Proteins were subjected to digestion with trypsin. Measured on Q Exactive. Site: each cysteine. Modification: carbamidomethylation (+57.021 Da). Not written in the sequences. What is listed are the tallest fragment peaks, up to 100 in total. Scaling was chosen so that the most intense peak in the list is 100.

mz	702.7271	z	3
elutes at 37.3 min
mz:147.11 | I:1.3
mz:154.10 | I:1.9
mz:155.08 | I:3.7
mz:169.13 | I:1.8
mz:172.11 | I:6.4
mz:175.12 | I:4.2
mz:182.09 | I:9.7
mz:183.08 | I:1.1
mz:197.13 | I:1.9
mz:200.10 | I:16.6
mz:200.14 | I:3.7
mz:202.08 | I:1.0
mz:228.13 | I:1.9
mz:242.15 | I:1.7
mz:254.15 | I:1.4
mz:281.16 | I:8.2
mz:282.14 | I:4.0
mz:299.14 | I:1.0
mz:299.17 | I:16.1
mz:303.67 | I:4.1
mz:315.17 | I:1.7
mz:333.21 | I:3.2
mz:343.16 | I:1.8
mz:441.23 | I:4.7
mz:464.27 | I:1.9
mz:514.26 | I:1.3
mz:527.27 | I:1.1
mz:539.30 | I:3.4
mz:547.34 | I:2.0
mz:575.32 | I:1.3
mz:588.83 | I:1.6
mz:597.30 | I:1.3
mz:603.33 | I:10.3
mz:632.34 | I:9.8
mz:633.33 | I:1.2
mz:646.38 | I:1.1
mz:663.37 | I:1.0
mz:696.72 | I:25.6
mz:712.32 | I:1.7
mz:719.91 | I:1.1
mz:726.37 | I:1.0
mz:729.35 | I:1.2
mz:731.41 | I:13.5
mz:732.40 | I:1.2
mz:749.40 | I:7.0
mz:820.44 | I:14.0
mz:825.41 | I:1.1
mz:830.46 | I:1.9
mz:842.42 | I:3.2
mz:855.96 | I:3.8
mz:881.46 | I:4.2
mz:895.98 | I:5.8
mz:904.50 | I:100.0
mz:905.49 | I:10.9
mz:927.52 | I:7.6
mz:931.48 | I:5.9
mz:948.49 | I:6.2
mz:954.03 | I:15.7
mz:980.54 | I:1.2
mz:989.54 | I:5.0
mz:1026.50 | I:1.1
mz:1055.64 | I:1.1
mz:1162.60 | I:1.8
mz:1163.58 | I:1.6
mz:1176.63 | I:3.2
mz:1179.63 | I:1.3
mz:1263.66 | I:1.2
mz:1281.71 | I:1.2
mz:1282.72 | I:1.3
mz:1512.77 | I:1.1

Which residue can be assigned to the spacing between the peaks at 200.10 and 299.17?
The gap equals 99.07 and corresponds to valine (V), which has a residue mass of 99.07.

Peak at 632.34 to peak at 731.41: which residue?
It works out to 99.07, which fits valine (V) (residue mass 99.07).

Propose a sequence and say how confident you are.
QAVPCLRPEKPVVGTGIER
Confidence: 99%

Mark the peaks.
VP-CO internal: 169.13
a2: 172.11
y1: 175.12
b2-H2O: 182.09
b2-NH3: 183.08
VP internal: 197.13
b2: 200.10
b3-H2O: 281.16
b3-NH3: 282.14
b3: 299.17
VGTG internal: 315.17
y9++: 464.27
y5: 575.32
y16+++: 603.33
y6: 632.34
precursor-H2O+++: 696.72
y7: 731.41
y8: 830.46
y15++: 855.96
y16-NH3++: 895.98
y16++: 904.50
y9: 927.52
y17++: 954.03
y18-H2O++: 980.54
y18++: 989.54
b10-NH3: 1162.60
b10: 1179.63
y12: 1281.71